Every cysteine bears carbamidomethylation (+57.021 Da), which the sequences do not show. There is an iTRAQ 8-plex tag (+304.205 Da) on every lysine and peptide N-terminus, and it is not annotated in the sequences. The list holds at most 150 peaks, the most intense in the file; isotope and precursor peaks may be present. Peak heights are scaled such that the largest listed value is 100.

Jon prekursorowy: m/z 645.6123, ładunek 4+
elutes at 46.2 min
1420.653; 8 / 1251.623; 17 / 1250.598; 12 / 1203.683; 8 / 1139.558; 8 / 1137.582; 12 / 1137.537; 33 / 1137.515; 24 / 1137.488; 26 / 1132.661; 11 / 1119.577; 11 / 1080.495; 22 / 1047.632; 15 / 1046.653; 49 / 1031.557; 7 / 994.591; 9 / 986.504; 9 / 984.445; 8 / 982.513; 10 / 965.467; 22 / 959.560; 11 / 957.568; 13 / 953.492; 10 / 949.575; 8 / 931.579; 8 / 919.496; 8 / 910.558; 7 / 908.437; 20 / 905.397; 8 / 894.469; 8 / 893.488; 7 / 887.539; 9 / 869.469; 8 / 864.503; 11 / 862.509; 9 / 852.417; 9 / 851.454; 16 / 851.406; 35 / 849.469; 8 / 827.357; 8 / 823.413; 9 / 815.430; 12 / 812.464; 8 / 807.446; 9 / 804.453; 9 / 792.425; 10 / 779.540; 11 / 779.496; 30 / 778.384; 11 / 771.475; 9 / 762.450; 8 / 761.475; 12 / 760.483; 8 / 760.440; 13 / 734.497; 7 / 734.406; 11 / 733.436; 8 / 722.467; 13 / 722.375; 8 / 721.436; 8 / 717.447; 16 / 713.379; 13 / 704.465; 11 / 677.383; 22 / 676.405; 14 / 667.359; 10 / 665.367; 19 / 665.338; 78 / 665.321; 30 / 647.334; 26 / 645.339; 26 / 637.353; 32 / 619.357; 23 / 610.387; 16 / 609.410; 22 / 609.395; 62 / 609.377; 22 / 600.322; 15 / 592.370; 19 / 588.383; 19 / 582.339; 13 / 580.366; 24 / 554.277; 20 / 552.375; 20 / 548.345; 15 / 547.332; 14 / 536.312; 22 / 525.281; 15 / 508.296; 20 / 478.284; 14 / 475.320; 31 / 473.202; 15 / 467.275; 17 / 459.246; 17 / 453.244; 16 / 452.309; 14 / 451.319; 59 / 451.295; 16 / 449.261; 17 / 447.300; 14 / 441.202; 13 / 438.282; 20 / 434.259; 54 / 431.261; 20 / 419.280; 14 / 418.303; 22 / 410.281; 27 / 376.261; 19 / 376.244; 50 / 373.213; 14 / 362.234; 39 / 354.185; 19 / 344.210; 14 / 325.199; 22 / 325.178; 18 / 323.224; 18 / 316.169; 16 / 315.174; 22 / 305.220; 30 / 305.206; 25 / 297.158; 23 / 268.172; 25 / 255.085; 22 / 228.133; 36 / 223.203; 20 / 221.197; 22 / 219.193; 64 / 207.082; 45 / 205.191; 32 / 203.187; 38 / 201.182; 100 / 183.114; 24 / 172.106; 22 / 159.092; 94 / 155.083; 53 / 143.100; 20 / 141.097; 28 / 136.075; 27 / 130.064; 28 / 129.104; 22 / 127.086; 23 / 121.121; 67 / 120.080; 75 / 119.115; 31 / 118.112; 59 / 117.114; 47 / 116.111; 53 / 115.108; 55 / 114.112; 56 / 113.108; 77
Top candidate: GSSEWGGDGLIGLPGLGLGTK, 99%
Chemical formula: C101[13C]14H187N29[15N]2O35 | Calculated monoisotopic mass: 2578.4216 Da | Share of listed intensity explained: 37% | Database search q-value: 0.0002 | Measured neutral mass: 2578.420 Da
Peak assignments:
  113.108 reporter ion
  114.112 reporter ion
  115.108 reporter ion
  116.111 reporter ion
  117.114 reporter ion
  118.112 reporter ion
  119.115 reporter ion
  121.121 reporter ion
  159.092 W immonium
  228.133 internal-GLG
  268.172 y2-NH3++
  362.234 b1+
  431.261 b2-H2O+
  438.282 y6-NH3++
  449.261 b2+
  451.319 y1+
  508.296 a3+
  552.375 y2+
  580.366 y9++
  592.370 y3-NH3+
  609.395 y3+
  647.334 b4-H2O+
  665.338 b4+
  704.465 y4-H2O+
  722.467 y4+
  761.475 y5-H2O+
  779.496 y5+
  851.406 b5+
  908.437 b6+
  931.579 y7-H2O+
  965.467 b7+
  1046.653 y8+
  1080.495 b8+
  1137.515 b9+
  1250.598 b10+

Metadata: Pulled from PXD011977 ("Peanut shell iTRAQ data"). The sample analysed here came from Arachis hypogaea. Experimental condition: run type: fraction series; material: shell; extract: high-pH reversed-phase peptide fraction; itraq channels: mixed treatment conditions. Proteolysis: trypsin. Acquisition instrument: TripleTOF 5600.